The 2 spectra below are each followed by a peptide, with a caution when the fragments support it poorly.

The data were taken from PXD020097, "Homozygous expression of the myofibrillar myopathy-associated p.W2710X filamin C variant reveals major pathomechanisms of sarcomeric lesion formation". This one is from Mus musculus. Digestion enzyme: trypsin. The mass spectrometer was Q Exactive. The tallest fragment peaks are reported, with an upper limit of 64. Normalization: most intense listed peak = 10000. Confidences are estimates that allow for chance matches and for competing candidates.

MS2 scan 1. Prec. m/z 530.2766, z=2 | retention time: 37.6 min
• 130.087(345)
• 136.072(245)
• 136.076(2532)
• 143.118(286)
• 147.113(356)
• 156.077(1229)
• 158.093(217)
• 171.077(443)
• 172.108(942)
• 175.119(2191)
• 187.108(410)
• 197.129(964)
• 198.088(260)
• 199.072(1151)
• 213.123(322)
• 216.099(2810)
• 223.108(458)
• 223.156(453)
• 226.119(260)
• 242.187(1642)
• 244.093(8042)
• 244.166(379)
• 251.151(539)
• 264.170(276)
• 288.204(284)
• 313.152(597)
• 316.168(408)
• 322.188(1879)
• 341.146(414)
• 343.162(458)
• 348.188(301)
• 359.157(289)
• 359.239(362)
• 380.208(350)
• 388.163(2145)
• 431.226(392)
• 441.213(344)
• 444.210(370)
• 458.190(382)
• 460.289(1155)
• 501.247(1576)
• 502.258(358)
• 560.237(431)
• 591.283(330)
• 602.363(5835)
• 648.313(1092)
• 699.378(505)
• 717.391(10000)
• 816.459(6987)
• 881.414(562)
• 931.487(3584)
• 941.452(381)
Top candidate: [Carbamidomethyl]-ADVDAATLAR
Probability: 80%
Other contenders: none close
Marked peaks:
175.119 → y1 +R
359.239 → y3 +LA
460.289 → y4 +T
602.363 → y6 +AA
717.391 → y7 +D
816.459 → y8 +V
931.487 → y9 +D
244.093 → b2 +[Carbamidomethyl]-AD
343.162 → b3 +V
458.190 → b4 +D
158.093 → y1-NH3
699.378 → y7-H2O
216.099 → a2
359.157 → internal-DAAT

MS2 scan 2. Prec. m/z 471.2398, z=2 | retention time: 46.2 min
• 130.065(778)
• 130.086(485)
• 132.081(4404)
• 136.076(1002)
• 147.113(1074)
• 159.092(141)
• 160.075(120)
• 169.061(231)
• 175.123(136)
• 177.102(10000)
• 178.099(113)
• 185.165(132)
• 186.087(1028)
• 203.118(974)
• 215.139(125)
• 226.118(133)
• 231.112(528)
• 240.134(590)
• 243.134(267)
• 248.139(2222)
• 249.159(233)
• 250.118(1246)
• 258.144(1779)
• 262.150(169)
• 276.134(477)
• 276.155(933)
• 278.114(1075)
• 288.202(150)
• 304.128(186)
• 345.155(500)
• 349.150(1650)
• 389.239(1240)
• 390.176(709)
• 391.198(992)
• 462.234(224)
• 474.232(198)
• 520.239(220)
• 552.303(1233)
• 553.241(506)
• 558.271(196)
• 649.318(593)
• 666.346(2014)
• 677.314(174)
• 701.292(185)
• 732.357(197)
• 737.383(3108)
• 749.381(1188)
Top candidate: [Carbamidomethyl]-FANYIEK
Probability: 90%
Other contenders: none close
Mods: carbamidomethylation on the N-terminus; Share of listed intensity explained: 75%; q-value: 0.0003; Source protein: Desmin (Des, P31001)
Marked peaks:
147.113 → y1 +K
276.155 → y2 +E
389.239 → y3 +I
552.303 → y4 +Y
666.346 → y5 +N
737.383 → y6 +A
276.134 → b2 +[Carbamidomethyl]-FA
390.176 → b3 +N
553.241 → b4 +Y
130.086 → y1-NH3
258.144 → y2-H2O
649.318 → y5-NH3
177.102 → a1
248.139 → a2
462.234 → parent-H2O^2+
186.087 → internal-AN
215.139 → internal-IE-CO
243.134 → internal-IE
250.118 → internal-NY-CO
278.114 → internal-NY
349.150 → internal-ANY
391.198 → internal-NYI
520.239 → internal-NYIE
136.076 → immonium Y